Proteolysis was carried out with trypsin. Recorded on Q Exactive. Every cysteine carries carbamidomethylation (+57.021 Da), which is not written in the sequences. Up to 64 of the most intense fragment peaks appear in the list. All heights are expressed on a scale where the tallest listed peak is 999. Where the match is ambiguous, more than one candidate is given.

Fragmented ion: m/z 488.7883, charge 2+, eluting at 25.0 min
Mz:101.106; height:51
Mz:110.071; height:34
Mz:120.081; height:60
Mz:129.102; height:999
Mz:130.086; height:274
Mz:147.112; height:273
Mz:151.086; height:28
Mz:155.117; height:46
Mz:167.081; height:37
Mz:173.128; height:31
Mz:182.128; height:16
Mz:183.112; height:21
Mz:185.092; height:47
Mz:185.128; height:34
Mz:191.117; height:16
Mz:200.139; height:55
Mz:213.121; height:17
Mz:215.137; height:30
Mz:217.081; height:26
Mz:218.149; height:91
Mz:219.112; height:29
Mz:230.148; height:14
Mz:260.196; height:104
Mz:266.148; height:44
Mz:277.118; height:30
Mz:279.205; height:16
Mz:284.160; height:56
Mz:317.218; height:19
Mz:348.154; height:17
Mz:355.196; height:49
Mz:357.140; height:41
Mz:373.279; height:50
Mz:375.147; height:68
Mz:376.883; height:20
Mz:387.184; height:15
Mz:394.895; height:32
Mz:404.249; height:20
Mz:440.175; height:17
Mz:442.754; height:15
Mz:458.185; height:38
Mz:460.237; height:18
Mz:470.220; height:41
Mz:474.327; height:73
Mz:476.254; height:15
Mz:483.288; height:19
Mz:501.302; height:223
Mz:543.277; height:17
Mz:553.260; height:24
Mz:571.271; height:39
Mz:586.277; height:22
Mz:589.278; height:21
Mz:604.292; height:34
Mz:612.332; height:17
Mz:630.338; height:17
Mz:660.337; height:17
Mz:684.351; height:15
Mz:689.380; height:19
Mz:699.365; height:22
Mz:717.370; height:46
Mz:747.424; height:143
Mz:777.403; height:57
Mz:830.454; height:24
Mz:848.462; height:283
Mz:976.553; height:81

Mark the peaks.
147.11	y1
260.20	y2
373.28	y3
474.33	y4
747.42	y7
848.46	y8
230.15	b2
604.29	b6
717.37	b7
830.45	b8
129.10	y1-H2O
130.09	y1-NH3
213.12	b2-NH3
586.28	b6-H2O
699.37	b7-H2O
101.11	a1
689.38	a7
375.15	int TGTD

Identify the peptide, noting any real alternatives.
{"KTGTDTLLK": 0.99}
Probably mixed in: KAFEPSVAK/2 at m/z 488.78, with b2 200.14, y2 218.15, y3 317.22, y4 404.25, y5 501.30, y6 630.34, b6 660.34